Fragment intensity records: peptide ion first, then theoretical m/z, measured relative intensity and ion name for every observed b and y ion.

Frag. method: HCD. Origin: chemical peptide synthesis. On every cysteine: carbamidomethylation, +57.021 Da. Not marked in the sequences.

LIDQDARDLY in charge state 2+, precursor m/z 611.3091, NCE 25
182.081|18 y1; 227.175|46 b2; 295.165|3 y2; 342.202|12 b3; 406.717|1 b7^2; 410.192|1 y3; 440.712|1 y7^2; 464.230|20 b8^2; 470.261|2 b4; 498.225|4 y8^2;
520.772|6 b9^2; 554.767|5 y9^2; 566.293|5 y4; 585.288|3 b5; 637.330|15 y5; 656.325|1 b6; 752.357|16 y6; 812.426|2 b7; 880.416|15 y7; 927.453|13 b8;
995.443|100 y8; 1040.537|10 b9; 1108.527|8 y9

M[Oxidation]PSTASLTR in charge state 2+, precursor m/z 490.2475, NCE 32
175.119|27 y1; 245.095|52 b2; 276.167|23 y2; 332.127|9 b3; 389.251|16 y3; 416.730|36 y8^2; 476.283|67 y4; 547.320|63 y5; 648.367|72 y6; 735.400|100 y7;
832.452|64 y8

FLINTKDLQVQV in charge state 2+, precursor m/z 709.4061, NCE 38
118.086|8 y1; 246.145|24 y2; 261.160|100 b2; 374.244|9 b3; 488.287|4 b4; 589.334|13 b5; 717.429|4 b6; 829.478|4 y7; 832.456|18 b7; 945.540|16 b8;
1044.568|4 y9; 1073.599|11 b9

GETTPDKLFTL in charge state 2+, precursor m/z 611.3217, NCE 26
132.102|12 y1; 187.071|18 b2; 233.150|50 y2; 288.119|12 b3; 380.218|3 y3; 389.167|8 b4; 417.242|24 y7^2; 467.766|7 y8^2; 495.251|3 b9^2; 518.290|1 y9^2;
545.774|8 b10^2; 601.246|1 b6; 621.397|2 y5; 729.341|2 b7; 736.424|3 y6; 833.477|100 y7; 842.425|16 b8; 934.524|14 y8; 989.494|50 b9; 1035.572|10 y9;
1090.542|17 b10

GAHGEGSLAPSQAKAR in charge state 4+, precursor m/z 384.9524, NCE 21
175.119|1 y1; 246.156|1 y2; 253.149|11 y7^3; 266.125|1 b3; 276.828|4 y8^3; 287.177|1 y5^2; 298.625|1 b7^2; 330.693|6 y6^2; 355.167|2 b8^2; 374.251|1 y3;
379.219|100 y7^2; 390.685|1 b9^2; 414.738|35 y8^2; 445.288|2 y4; 452.189|2 b5; 471.280|5 y9^2; 509.210|2 b6; 573.347|3 y5; 596.242|14 b7; 660.379|5 y6;
709.326|12 b8; 757.432|1 y7; 780.363|2 b9

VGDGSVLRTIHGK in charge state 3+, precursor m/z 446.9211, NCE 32
147.113|7 y1; 157.097|9 b2; 204.134|33 y2; 272.124|2 b3; 341.193|18 y3; 412.759|2 y7^2; 416.178|1 b5; 454.277|2 y4; 462.293|3 y8^2; 505.809|4 y9^2;
534.320|40 y10^2; 555.325|2 y5; 568.315|1 b11^2; 591.833|21 y11^2; 596.825|1 b12^2; 620.344|100 y12^2; 711.426|5 y6; 824.510|8 y7; 923.578|3 y8; 998.563|1 b10;
1010.611|1 y9; 1067.632|1 y10

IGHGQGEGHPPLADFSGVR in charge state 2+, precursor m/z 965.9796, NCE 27
175.119|8 y1; 308.172|4 b3; 493.252|6 b5; 565.309|21 y5; 679.316|10 b7; 680.336|7 y6; 736.337|6 b8; 751.373|4 y7; 812.397|11 y16^2; 873.396|65 b9;
880.927|20 y17^2; 909.438|11 y18^2; 961.510|9 y9; 970.449|4 b10; 1058.563|100 y10; 1195.622|9 y11; 1251.623|3 b13; 1252.643|12 y12; 1366.650|12 b14; 1438.707|5 y14;
1623.787|4 y16

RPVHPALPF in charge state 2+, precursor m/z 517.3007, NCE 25
166.086|24 y1; 263.139|97 y2; 329.693|23 b6^2; 353.230|1 b3; 376.223|11 y3; 386.235|36 b7^2; 434.761|6 b8^2; 490.288|14 b4; 544.313|6 y5; 658.378|16 b6;
771.462|100 b7

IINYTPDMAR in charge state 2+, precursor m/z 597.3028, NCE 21
175.119|2 y1; 227.175|49 b2; 295.142|2 y5^2; 341.218|30 b3; 377.197|2 y3; 484.219|12 y8^2; 504.282|12 b4; 540.761|12 y9^2; 589.276|69 y5; 605.329|13 b5;
690.324|41 y6; 853.387|30 y7; 967.430|100 y8; 1080.514|5 y9

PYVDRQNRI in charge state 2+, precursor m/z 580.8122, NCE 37
132.102|10 y1; 261.123|100 b2; 343.706|83 y5^2; 360.192|13 b3; 475.219|23 b4; 515.265|53 b8^2; 530.305|18 y4; 631.320|22 b5

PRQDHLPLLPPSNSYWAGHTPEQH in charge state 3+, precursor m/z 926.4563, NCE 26
156.077|18 y1; 374.198|12 b6^2; 422.725|14 b7^2; 479.267|34 b8^2; 497.247|10 b4; 510.231|16 y4; 535.809|31 b9^2; 747.390|23 b6; 805.359|12 y7; 854.379|100 y15^2;
858.447|7 b15^2; 876.396|6 y8; 951.487|6 b16^2; 957.526|10 b8; 987.005|8 b17^2; 1015.990|10 y18^2; 1062.475|10 y9; 1070.611|64 b9; 1134.569|7 b20^2; 1311.646|8 b23^2;
1610.698|7 y14; 1707.751|17 y15

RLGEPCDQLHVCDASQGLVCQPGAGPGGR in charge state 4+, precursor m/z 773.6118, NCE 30
175.119|6 y1; 334.677|20 y8^2; 443.236|12 y5; 514.273|5 y6; 571.295|15 y7; 641.953|18 b17^3; 668.347|100 y8; 755.360|5 y22^3; 790.851|12 b13^2; 796.406|13 y9;
826.369|23 b14^2; 828.367|4 b7; 869.885|15 b15^2; 933.915|12 b16^2; 956.425|44 b8; 956.437|44 y10; 962.425|89 b17^2; 1018.967|33 b18^2; 1055.505|10 y11; 1068.502|23 b19^2;
1068.507|23 y21^2; 1069.510|18 b9; 1212.546|8 b21^2; 1305.637|4 b11

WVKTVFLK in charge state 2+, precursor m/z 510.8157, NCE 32
147.113|100 y1; 260.197|30 y2; 286.155|20 b2; 368.242|6 y6^2; 407.265|20 y3; 414.250|4 b3; 417.776|4 y7^2; 506.334|7 y4; 607.381|36 y5; 614.366|4 b5;
735.476|87 y6; 761.434|15 b6; 834.545|32 y7; 874.519|7 b7